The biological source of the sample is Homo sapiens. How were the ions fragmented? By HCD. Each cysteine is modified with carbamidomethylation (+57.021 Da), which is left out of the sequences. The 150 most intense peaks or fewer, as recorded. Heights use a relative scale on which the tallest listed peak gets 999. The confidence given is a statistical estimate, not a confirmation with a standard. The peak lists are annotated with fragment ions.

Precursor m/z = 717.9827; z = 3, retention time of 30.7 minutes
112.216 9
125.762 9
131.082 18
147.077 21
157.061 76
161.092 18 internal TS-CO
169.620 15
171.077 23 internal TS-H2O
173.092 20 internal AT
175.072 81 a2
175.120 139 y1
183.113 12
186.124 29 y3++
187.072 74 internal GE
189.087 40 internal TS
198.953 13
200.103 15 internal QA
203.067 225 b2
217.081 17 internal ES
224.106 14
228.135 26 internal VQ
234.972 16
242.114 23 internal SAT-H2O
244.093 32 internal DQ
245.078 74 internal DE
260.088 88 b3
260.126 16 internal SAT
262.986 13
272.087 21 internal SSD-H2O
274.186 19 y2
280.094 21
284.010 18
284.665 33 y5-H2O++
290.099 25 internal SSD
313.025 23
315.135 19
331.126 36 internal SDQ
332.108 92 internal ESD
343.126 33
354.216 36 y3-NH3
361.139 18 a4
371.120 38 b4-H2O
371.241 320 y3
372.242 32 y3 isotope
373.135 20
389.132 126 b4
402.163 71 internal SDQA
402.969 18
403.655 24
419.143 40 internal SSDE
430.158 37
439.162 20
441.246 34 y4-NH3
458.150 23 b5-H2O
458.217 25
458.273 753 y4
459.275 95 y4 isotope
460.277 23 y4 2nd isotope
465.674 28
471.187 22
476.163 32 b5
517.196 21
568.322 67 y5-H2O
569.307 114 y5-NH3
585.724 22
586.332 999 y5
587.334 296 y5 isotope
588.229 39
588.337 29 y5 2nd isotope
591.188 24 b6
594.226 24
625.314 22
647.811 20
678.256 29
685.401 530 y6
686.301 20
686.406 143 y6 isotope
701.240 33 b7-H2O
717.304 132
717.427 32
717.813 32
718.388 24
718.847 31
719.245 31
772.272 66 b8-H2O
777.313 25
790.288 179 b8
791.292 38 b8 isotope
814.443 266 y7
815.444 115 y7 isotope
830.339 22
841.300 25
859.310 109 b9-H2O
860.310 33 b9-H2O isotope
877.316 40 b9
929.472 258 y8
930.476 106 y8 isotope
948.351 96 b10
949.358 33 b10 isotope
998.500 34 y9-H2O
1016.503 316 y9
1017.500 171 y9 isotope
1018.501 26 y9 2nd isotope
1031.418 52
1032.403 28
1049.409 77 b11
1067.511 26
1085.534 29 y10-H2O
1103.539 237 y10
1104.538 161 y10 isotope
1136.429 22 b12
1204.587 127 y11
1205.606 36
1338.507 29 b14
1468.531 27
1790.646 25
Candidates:
1) SDGESDQASATSSDEVQSPVR [secure]
Mods: none; Chemical formula: C83H134N26O41; Calculated monoisotopic mass: 2150.9200 Da; Bonds covered: 18 of 20; Precursor neutral mass: 2150.926 Da